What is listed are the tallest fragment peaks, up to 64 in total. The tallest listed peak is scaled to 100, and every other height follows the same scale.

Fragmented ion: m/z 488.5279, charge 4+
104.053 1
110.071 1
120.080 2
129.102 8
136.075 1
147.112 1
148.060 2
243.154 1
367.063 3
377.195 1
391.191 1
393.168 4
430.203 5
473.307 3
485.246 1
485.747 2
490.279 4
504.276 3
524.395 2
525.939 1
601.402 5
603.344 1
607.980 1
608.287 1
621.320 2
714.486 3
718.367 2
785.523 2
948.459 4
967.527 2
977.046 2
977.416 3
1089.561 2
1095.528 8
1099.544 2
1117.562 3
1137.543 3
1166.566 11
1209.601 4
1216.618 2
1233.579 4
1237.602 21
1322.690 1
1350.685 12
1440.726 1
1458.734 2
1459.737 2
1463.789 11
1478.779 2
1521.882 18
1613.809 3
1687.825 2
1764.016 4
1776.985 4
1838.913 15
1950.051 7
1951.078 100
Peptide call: RASDGRFASFAAIKINVK (prob. 0.90)
Matched intensity: 66% | Bond coverage: 8 of 17 | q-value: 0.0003 | Taxon: Bos taurus
Ions assigned: 120.080 = imm. F; 129.102 = y1-H2O; 147.112 = y1; 430.203 = b4; 473.307 = y4; 601.402 = y5; 714.486 = y6; 785.523 = y7; 948.459 = b9; 1095.528 = b10; 1166.566 = b11; 1209.601 = a12; 1237.602 = b12; 1322.690 = a13; 1350.685 = b13; 1478.779 = b14; 1521.882 = y14; 1951.078 = prec

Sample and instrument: This sample is of Bos taurus origin. Undigested sample; no protease applied.